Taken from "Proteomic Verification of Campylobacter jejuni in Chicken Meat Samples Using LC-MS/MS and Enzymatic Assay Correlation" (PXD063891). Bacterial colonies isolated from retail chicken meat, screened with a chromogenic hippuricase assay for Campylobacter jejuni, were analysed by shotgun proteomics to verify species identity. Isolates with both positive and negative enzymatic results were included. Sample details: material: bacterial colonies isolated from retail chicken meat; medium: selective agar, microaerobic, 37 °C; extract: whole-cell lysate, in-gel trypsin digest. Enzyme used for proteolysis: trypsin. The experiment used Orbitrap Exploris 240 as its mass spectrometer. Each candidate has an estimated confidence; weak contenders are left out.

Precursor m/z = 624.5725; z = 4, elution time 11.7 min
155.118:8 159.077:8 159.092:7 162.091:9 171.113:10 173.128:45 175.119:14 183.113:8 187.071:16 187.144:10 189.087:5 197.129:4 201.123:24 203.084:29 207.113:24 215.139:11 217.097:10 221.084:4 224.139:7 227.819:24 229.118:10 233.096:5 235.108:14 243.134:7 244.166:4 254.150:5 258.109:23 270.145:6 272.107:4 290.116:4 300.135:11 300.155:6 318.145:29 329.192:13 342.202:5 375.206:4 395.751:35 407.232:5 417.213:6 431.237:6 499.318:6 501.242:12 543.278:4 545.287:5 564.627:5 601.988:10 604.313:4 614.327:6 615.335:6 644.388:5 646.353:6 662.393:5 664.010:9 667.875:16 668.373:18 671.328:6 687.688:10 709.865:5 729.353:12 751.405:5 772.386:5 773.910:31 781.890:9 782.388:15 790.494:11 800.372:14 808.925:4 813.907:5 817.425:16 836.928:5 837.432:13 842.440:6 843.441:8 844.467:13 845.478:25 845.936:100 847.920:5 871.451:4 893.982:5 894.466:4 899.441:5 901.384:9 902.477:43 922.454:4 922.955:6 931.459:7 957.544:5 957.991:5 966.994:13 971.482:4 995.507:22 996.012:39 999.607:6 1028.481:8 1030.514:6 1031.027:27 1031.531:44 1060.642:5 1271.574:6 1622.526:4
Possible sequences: {"FSTVAGELGSPDSWRDVRGFALK": 0.90}
Theoretical neutral mass: 2494.2605 Da
Error: +0.2 ppm
Matched intensity: 49%
Bonds covered: 10 of 22
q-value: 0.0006
Fragment ions: {"845.936": "y15 2+", "1031.531": "y19 2+ isotope", "902.477": "y16 2+", "996.012": "y18 2+ isotope", "395.751": "y7 2+", "773.910": "y13 2+", "318.145": "b3-H2O", "1031.027": "y19 2+", "207.113": "a2", "258.109": "internal-AGE", "995.507": "y18 2+", "668.373": "y11 2+ isotope", "667.875": "y11 2+", "817.425": "y14 2+", "235.108": "b2", "966.994": "y17 2+", "790.494": "y7", "687.688": "y19 3+", "601.988": "y16 3+", "217.097": "b2-H2O", "664.010": "y18 3+", "159.092": "Imm-W", "931.459": "b10-H2O", "417.213": "b4-H2O", "300.155": "internal-GEL", "957.991": "y17-H2O 2+", "545.287": "y14 3+", "836.928": "y15-H2O 2+"}